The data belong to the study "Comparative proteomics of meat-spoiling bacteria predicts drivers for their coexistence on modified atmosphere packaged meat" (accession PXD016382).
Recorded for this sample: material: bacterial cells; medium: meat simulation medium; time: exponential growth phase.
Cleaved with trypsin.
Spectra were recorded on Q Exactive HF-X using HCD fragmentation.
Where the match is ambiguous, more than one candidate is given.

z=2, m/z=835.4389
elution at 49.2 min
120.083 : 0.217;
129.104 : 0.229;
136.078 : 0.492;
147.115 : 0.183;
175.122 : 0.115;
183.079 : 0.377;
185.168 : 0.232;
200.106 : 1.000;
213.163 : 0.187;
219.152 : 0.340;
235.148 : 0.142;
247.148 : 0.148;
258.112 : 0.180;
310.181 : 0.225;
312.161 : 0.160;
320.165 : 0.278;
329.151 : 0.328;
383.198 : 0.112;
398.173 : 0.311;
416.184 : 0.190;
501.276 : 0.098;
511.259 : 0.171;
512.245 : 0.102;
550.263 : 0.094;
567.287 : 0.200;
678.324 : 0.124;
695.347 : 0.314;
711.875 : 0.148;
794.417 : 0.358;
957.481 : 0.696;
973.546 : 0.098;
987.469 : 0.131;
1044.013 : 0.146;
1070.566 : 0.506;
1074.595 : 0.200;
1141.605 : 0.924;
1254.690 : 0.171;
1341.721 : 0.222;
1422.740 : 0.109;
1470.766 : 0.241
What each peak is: y(1)+ +K (147.12) | y(2)+ +Y (310.18) | y(4)+ +QE (567.29) | y(5)+ +Q (695.35) | y(6)+ +V (794.42) | y(7)+ +Y (957.48) | y(8)+ +L (1070.57) | y(9)+ +A (1141.61) | y(10)+ +I (1254.69) | y(11)+ +S (1341.72) | y(12)+ +E (1470.77) | b(2)+ +AQ (200.11) | b(3)+ +E (329.15) | b(4)+ +S (416.18) | y(1)-H2O+ (129.10) | y(4)-NH3+ (550.26) | y(5)-NH3+ (678.32) | b(2)-NH3+ (183.08) | b(4)-H2O+ (398.17) | b(5)-H2O+ (511.26) | b(5)-NH3+ (512.25) | int. QE (258.11) | Imm-Y (136.08)
Interpretation: AQESIALYVQQEYK (high)
Modified residues: none
Intensity explained: 73%
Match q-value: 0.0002
Measured neutral mass: 1668.863 Da
Residues whose order the peaks leave open: A1-Q2, Q11-E12